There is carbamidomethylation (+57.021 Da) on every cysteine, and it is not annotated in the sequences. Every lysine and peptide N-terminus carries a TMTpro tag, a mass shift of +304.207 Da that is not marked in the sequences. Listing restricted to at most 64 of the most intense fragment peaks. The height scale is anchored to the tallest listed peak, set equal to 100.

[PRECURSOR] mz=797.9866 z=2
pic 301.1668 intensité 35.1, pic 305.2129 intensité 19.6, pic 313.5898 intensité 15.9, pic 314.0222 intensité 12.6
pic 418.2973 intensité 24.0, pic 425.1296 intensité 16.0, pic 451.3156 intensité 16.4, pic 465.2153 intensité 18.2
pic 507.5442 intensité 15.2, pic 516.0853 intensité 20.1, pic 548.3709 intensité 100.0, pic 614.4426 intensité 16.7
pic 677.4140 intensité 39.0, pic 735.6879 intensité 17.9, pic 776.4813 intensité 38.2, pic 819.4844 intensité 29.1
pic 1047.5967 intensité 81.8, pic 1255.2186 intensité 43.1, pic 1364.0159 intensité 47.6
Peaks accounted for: 451.3156: y1+ +K, 548.3709: y2+ +P, 677.4140: y3+ +E, 776.4813: y4+ +V, 418.2973: b1+ +L, 819.4844: b5+, 1047.5967: b7+ +VE, 305.2129: cleaved tag
Candidate: LNSSIVEPK (very strong, 99%)
PTMs: only the fixed ones
Calculated mass: 1593.9587 Da
Intensity explained: 57%
Source protein: Nuclear factor NF-kappa-B p100 subunit (NFKB2, Q00653)
Taxon: Homo sapiens

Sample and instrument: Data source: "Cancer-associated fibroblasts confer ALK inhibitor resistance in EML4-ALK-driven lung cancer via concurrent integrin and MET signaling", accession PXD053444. Species of origin: Homo sapiens. Sample details: run type: fraction series; extract: whole proteome (no phospho-enrichment); tmt channels: vehicle (DMSO) or ALK inhibitor (AL1), monoculture or coculture with fibroblasts, 4 replicates each; fraction: 18. Enzyme: trypsin. Run on Q Exactive.